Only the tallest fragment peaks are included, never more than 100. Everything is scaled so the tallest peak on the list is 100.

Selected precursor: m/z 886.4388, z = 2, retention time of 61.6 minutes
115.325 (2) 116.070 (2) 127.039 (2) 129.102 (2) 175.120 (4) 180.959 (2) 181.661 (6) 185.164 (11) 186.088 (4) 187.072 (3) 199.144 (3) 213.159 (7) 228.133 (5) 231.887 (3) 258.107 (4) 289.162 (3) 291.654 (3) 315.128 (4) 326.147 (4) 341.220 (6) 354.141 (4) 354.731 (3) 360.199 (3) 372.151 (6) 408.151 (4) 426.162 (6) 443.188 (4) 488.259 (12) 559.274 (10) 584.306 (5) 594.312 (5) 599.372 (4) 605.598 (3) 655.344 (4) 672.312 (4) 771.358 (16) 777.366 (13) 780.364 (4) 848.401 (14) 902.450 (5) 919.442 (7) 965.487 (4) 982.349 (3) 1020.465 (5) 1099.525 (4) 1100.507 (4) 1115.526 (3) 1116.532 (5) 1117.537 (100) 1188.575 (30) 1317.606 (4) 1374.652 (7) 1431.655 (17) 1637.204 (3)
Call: LVQGGEAPTAASW(+15.99)GAANR - likely
Measured neutral mass: 1770.863 Da
Identified fragments: 175.120 y1 | 185.164 a2 | 186.088 int QG | 187.072 int GE | 213.159 b2 | 228.133 int VQ | 258.107 int GEA | 289.162 y2 | 315.128 int GGEA | 341.220 b3 | 360.199 y3 | 372.151 int QGGE | 488.259 y5 | 559.274 y11^2+ | 584.306 b6 | 655.344 b7 | 771.358 y16-H2O^2+ | 777.366 y7 | 780.364 y16^2+ | 848.401 y8 | 919.442 y9 | 1099.525 y11-H2O | 1100.507 y11-NH3 | 1117.537 y11 | 1188.575 y12 | 1317.606 y13 | 1374.652 y14 | 1431.655 y15

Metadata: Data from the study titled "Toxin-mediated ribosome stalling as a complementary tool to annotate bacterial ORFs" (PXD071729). The sample material stems from Mycobacterium tuberculosis H37Rv. The digestion used trypsin. The peptides were measured on Orbitrap Eclipse.